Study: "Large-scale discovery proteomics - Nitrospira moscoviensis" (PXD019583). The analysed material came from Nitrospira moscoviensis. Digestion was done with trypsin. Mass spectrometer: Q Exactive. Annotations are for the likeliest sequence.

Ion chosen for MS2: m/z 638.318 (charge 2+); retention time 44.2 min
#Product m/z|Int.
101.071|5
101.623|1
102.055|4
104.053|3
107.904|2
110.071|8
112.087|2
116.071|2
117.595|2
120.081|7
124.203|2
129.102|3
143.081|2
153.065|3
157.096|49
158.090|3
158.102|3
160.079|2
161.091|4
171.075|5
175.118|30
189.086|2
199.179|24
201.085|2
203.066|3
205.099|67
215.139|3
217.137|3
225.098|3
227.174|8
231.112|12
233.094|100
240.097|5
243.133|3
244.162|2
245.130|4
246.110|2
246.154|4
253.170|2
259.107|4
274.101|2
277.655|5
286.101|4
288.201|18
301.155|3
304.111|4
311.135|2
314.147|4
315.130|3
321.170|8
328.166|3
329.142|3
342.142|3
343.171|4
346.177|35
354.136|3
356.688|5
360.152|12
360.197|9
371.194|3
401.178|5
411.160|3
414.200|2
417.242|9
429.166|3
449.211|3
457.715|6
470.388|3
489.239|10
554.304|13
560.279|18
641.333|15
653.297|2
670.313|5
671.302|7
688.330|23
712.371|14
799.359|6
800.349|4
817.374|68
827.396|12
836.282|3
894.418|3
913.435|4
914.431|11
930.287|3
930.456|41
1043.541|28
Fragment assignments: 101.071 is imm. Q | 102.055 is imm. E | 104.053 is imm. M | 112.087 is imm. R-NH3 | 158.090 is y1-NH3 | 175.118 is y1 | 199.179 is int. LI-CO | 201.085 is int. AE | 205.099 is a2 | 215.139 is int. IE-CO | 217.137 is int. ML-CO | 227.174 is int. LI | 233.094 is b2 | 243.133 is int. IE | 245.130 is int. ML | 246.154 is y2 | 311.135 is int. EQA-H2O | 315.130 is int. AEN | 328.166 is b3-H2O | 329.142 is int. EQA | 343.171 is y3-NH3 | 346.177 is b3 | 360.197 is y3 | 489.239 is y4 | 560.279 is y5 | 671.302 is y6-NH3 | 688.330 is y6 | 799.359 is y7-H2O | 800.349 is y7-NH3 | 817.374 is y7 | 913.435 is y8-NH3 | 930.456 is y8 | 1043.541 is y9
Peptide matches:
1. TMLIEQAENAR [high, 99%]
PTMs: none; Intensity explained: 63%; Cleavages seen: 9 of 10; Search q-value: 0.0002; Protein: DNA polymerase I (polA, A0A0K2GIU7); Protein's organism: Nitrospira moscoviensis; Neutral mass: 1274.621 Da